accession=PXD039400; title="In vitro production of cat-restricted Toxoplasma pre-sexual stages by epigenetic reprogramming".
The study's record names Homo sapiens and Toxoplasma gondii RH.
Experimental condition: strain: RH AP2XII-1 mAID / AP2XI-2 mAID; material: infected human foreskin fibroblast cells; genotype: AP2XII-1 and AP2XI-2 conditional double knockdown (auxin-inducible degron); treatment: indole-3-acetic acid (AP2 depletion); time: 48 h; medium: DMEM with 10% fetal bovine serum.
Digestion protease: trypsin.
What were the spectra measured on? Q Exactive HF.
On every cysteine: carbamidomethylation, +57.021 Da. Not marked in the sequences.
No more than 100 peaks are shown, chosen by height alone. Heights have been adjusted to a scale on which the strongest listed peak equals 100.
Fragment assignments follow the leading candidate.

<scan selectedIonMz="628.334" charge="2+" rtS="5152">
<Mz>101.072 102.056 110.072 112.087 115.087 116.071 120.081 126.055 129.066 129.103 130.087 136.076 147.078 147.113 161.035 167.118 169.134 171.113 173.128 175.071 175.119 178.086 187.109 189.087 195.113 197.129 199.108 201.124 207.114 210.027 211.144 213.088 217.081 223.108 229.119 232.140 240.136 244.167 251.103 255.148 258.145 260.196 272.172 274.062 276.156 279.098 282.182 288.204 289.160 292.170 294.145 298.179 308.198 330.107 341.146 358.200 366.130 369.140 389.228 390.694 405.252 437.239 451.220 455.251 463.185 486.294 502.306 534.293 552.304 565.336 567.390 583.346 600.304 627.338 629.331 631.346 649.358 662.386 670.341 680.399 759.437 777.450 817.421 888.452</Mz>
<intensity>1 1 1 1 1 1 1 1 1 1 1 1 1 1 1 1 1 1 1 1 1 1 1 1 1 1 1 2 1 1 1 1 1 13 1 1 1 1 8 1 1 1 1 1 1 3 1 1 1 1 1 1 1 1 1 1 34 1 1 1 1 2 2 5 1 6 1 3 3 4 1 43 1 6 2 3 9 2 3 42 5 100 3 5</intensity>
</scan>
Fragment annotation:
- y7, 777.450
- y5, 583.346
- y6, 680.399
- b3, 366.130
- a2, 223.108
- b2, 251.103
- y4, 486.294
- y7-H2O, 759.437
- y5-H2O, 565.336
- YD internal, 279.098
- PPPPLE internal, 631.346
- PPPLE internal, 534.293
- DI-CO internal, 201.124
- PPLE internal, 437.239
- y6-H2O, 662.386
- y7++, 389.228
- PPPPL internal, 502.306
- PP internal, 195.113
- Imm-Y, 136.076
- IPPP internal, 405.252
- y2-H2O, 258.145
- IP internal, 211.144
- y1-H2O, 129.103
- IPP internal, 308.198
- y1, 147.113
- y2, 276.156
- DI internal, 229.119
- PP-CO internal, 167.118
- Imm-E, 102.056
- y1-NH3, 130.087
Candidates: {"SYDIPPPPLEK": 0.99}
Modified residues: none
Explained intensity: 84%